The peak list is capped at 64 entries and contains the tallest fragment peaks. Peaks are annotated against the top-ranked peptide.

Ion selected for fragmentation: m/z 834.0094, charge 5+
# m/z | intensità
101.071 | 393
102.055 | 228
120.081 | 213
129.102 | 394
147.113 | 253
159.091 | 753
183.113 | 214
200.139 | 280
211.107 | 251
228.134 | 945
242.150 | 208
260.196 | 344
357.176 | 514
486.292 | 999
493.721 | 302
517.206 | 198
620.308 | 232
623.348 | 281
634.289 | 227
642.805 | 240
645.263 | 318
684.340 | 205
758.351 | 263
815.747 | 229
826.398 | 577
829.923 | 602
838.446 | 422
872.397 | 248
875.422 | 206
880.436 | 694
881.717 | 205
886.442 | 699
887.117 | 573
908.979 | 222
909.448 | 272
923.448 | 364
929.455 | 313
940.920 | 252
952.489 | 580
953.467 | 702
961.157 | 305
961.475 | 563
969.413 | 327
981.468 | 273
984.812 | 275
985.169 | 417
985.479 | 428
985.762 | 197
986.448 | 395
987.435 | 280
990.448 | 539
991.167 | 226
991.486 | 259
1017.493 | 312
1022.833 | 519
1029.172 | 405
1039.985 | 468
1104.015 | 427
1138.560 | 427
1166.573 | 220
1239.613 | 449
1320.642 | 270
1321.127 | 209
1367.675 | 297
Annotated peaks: no ion series assigned
Shortlist: not identified
Measured neutral mass: 4165.011 Da

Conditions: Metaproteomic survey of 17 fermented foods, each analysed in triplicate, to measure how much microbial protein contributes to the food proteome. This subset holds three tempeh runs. Recorded for this sample: material: tempeh; extract: SDS lysate, S-Trap tryptic peptides. Enzymatic digestion was performed using trypsin. Tandem mass spectra were obtained on Orbitrap Exploris 480 by means of HCD fragmentation.